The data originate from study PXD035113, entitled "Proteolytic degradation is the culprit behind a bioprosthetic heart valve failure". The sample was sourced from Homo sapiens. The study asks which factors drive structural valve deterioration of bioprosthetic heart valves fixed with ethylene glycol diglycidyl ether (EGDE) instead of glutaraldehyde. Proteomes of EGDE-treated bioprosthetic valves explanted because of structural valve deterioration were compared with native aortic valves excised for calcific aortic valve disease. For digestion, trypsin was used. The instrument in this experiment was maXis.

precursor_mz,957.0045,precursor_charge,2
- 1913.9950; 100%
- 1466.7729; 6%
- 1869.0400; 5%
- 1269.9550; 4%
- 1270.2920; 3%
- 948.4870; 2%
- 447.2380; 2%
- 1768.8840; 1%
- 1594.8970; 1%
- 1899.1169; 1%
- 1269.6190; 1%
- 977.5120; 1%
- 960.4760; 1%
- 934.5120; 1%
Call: [Carbamidomethyl]-FNKPFVFLMIEQNTK
Est. probability: 0.25
Alternatives: FNK[Carbamidomethyl]PFVFLMIEQNTK (prob. 0.10)
The doubt is over which residue is modified.
Neutral mass: 1911.994 Da
Fragment matches (top candidate): 1466.77 -> y_12; 948.49 -> parent-NH3^2; 447.24 -> b_3; 1594.90 -> y_13